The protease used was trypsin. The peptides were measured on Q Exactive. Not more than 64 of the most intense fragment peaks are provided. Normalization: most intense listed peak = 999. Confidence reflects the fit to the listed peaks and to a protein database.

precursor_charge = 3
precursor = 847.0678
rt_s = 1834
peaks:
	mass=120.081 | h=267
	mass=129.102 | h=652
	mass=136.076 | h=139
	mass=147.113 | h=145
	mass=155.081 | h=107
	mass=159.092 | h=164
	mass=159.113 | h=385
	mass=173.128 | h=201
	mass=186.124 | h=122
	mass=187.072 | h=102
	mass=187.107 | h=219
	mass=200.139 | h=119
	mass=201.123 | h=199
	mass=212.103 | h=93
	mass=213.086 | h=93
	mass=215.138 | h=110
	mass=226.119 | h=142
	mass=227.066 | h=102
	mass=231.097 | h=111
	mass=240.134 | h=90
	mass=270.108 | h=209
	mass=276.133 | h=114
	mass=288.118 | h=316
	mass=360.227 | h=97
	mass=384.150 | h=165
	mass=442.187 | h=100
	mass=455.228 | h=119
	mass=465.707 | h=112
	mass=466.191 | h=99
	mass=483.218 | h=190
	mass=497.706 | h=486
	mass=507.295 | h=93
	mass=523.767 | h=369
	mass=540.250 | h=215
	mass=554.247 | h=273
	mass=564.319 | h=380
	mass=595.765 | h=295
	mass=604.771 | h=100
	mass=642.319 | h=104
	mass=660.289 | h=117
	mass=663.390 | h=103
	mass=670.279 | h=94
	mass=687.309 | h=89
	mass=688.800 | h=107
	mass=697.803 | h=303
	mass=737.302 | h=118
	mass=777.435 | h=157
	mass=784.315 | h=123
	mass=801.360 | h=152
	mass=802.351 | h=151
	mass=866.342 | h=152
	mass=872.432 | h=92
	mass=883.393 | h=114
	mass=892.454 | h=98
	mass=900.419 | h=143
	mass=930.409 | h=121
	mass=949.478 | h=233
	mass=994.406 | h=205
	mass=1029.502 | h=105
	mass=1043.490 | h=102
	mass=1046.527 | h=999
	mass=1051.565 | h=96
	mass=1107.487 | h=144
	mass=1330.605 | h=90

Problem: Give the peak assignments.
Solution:
y1 +K 147.11
y3 +NV 360.23
y4 +F 507.30
y5 +G 564.32
y6 +V 663.39
y8 +DN 892.45
y9 +G 949.48
y10 +P 1046.53
y10^2+ 523.77
b2 +SV 187.11
b6 737.30
b7 +E 866.34
b8 +Q 994.41
b8^2+ 497.71
b9 +L 1107.49
b9^2+ 554.25
b10^2+ +T 604.77
b12^2+ +EG 697.80
y1-H2O 129.10
y10-NH3 1029.50
b7-CH4SO 802.35
b8-CH4SO 930.41
b9-CH4SO 1043.49
b10-H2O^2+ 595.77
b11-H2O^2+ 660.29
b12-CH4SO 1330.61
b12-H2O^2+ 688.80
a2 159.11
int PG 155.08
int EG 187.07
int TE-H2O 213.09
int LT 215.14
int TE 231.10
int PGD 270.11
int TEG 288.12
int PGDN 384.15
int PGDNV 483.22
immonium F 120.08

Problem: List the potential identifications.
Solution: SVEM[Oxidation]HHEQLTEGVPGDNVGFNVK - fairly high

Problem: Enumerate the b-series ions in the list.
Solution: b2, b6, b7, b8, b9, b10 and b12.